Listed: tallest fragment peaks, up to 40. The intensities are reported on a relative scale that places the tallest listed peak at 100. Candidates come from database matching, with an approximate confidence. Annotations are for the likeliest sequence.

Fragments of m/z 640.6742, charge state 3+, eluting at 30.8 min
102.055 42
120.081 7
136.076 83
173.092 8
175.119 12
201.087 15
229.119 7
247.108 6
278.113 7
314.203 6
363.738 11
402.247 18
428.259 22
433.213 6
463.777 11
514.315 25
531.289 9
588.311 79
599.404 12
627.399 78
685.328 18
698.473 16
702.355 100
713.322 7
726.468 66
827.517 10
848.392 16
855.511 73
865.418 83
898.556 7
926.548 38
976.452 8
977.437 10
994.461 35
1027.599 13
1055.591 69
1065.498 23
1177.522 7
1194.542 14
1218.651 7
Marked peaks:
702.355,y6
136.076,immonium Y
865.418,y7
588.311,y5
627.399,b5
855.511,b7
1055.591,b9
726.468,b6
102.055,immonium E
926.548,b8
994.461,y8
514.315,b4
1065.498,y9
428.259,b7^2
685.328,y6-NH3
402.247,y3
848.392,y7-NH3
698.473,a6
201.087,int EA
1194.542,y10
1027.599,a9
175.119,y1
599.404,a5
463.777,b8^2
363.738,b6^2
977.437,y8-NH3
827.517,a7
531.289,y4
173.092,int EA-CO
976.452,y8-H2O
898.556,a8
278.113,int YN
120.081,immonium F
1177.522,y10-NH3
229.119,int VE
1218.651,b10
433.213,y7^2
314.203,b5^2
Best candidate: RPLFLVEAEYNGENLR
Confidence: confident
PTMs: none
Elemental formula: C86H134N24O26
Calculated monoisotopic mass: 1918.9901 Da
Error: +5.5 ppm
Bond coverage: 11 of 15
Taxon: Methanococcus maripaludis
Residues the ladder does not order: R1-F4, N14-L15

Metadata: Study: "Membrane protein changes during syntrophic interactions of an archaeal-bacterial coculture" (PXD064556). Organisms in this study: Nitratidesulfovibrio vulgaris str. Hildenborough and Methanococcus maripaludis S2. Sample details: treatment: monoculture; material: whole cells; medium: CCMA medium, anaerobic, 37 °C; time: stationary phase. Protease: trypsin. Mass spectrometer: Orbitrap Exploris 480. Fragmentation method: HCD.